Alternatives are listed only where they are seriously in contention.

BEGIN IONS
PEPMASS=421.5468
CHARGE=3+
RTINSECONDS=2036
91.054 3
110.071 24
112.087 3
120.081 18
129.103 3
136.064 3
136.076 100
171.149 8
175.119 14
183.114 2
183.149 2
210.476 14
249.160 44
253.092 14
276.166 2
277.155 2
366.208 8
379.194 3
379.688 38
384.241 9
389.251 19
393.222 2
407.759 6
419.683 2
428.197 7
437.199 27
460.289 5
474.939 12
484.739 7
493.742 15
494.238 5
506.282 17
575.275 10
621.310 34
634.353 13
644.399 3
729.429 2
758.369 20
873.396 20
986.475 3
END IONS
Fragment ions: 175.119 -> y1, 873.396 -> y6, 437.199 -> y6++, 986.475 -> y7, 493.742 -> y7++, 575.275 -> y8++, 277.155 -> b2, 428.197 -> y6-H2O++, 484.739 -> y7-H2O++, 249.160 -> a2, 112.087 -> immonium R-NH3, 120.081 -> immonium F, 136.076 -> immonium Y
Best match: LYLSYFN(+0.98)WR
ID confidence: 30%
Observed mass: 1261.619 Da

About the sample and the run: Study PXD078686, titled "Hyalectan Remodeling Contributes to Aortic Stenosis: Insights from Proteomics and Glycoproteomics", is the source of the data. The sample is from Homo sapiens. Conditions of this sample: material: aortic valve leaflet; extract: 4 M guanidine hydrochloride extract (core matrisome), deglycosylated. Enzymatic digestion was performed using trypsin. Fragment spectra were generated by HCD and measured on Q Exactive HF.